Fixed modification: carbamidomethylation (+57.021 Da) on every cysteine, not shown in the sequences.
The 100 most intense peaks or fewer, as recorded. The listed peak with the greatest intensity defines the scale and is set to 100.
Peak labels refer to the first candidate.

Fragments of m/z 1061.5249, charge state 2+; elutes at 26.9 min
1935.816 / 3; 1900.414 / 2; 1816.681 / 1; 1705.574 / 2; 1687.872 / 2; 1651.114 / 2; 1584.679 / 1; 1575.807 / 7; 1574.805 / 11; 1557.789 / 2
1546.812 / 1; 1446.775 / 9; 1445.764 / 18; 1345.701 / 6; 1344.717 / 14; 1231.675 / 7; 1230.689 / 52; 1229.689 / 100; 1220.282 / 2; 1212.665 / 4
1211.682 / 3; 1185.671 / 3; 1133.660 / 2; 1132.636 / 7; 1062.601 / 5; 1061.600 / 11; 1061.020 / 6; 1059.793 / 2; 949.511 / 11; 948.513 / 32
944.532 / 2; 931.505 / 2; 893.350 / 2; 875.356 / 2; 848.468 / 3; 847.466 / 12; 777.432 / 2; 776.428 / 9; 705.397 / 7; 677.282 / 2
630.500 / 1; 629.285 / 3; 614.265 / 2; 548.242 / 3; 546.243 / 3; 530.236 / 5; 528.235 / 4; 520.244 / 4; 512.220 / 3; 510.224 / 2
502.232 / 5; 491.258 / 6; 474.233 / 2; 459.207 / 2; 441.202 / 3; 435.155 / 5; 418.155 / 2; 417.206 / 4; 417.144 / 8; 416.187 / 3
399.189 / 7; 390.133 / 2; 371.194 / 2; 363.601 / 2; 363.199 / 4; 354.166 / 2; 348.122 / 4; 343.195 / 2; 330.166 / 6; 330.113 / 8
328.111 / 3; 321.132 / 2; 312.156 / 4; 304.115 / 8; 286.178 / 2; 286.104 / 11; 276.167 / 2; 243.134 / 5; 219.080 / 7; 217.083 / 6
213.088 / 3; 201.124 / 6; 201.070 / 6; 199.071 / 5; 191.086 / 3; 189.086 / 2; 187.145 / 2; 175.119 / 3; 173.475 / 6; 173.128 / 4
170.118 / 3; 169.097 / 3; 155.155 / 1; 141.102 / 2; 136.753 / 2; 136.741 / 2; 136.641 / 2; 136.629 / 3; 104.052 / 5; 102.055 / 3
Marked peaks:
175.119  y1 +R
276.167  y2 +T
363.199  y3 +S
491.258  y4 +Q
705.397  y5 +K[+86.0368]
776.428  y6 +A
847.466  y7 +A
948.513  y8 +T
1132.636  y10 +AI
1229.689  y11 +P
1344.717  y12 +D
1445.764  y13 +T
1574.805  y14 +E
219.080  b2 +MS
348.122  b3 +E
435.155  b4 +S
548.242  b5 +L
677.282  b6 +E
893.350  b8 +TD
474.233  y4-NH3
1211.682  y11-H2O
1212.665  y11-NH3
1557.789  y14-NH3
201.070  b2-H2O
330.113  b3-H2O
417.144  b4-H2O
191.086  a2
520.244  a5
141.102  PA-CO internal
169.097  PA internal
173.128  SL-CO internal
189.086  ST internal
199.071  SE-H2O internal
201.124  SL internal
213.088  DP internal
217.083  SE internal
243.134  LE internal
286.104  SES-H2O internal
286.178  AK[+86.0368] internal
304.115  SES internal
312.156  ESL-H2O internal
330.166  ESL internal
459.207  ESLE internal
102.055  imm E
104.052  imm M
777.432  y6 iso1
848.468  y7 iso1
949.511  y8 iso1
1230.689  y11 iso1
1446.775  y13 iso1
1575.807  y14 iso1
Top hit: MSESLETDPAITAAK[+86.0368]QSTR 90%
Modified residues: hydroxyisobutyrylation on K15 | Calculated monoisotopic mass: 2121.0260 Da | Precursor error: +4.4 ppm | Explained intensity: 76% | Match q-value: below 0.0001 | Protein: Ras-related protein Rab-3C (Rab3c, P62823) | Location: 195-213 | Organism: Mus musculus | Residues whose order the peaks leave open: M1-S2, A10-I11

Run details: Source species: Mus musculus. Protease used: trypsin. Fragmentation: HCD; instrument: Q Exactive Plus.